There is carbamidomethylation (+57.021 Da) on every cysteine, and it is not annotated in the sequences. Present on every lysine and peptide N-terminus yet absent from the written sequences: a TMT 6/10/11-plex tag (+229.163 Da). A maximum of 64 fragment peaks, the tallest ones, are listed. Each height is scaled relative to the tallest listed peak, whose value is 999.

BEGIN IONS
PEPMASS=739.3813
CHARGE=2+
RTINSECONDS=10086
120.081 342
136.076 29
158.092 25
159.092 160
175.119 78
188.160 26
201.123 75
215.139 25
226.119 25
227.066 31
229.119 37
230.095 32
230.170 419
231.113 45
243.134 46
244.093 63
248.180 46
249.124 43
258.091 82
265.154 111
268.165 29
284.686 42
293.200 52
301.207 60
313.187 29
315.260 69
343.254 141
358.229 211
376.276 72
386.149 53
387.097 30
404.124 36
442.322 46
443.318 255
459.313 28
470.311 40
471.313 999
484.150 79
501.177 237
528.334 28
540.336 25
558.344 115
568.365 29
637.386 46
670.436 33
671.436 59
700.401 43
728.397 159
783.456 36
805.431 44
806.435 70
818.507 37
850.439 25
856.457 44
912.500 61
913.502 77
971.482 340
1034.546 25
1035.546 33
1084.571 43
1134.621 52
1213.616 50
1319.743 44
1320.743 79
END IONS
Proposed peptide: AGLPCQDLEFV [99%]
Modified residues: only the fixed ones
Elemental formula: C63[13C]4H105N14[15N]O20S
Calculated monoisotopic mass: 1476.7486 Da
Mass error: -0.3 ppm
Matched intensity: 65%
Taxon: Homo sapiens
Peptide ends: one end was not made by the enzyme
Order taken from the database: F10-V11
Assignments:
- y2, 265.154
- b1, 301.207
- b2, 358.229
- b3, 471.313
- b4, 568.365
- b5, 728.397
- b6, 856.457
- b7, 971.482
- b8, 1084.571
- b9, 1213.616
- a3, 443.318
- a5, 700.401
- int(DL-28), 201.123
- int(LE-28), 215.139
- int(DL), 229.119
- int(PC-28), 230.095
- int(LE), 243.134
- int(QD), 244.093
- int(PC), 258.091
- int(GLP), 268.165
- int(PCQ), 386.149
- int(CQD), 404.124
- int(PCQD), 501.177
- Imm-F, 120.081
- cleaved tag, 230.170

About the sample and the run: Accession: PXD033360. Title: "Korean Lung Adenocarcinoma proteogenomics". Organism(s): Homo sapiens. The sample: material: lung tissue; clinical group: never-smoker lung adenocarcinoma without EGFR or ALK alteration; extract: tryptic peptides, high-pH reversed-phase fraction, global proteome; fraction: 5. The digestion used trypsin. Peptides were fragmented with HCD and the spectra were recorded on Q Exactive.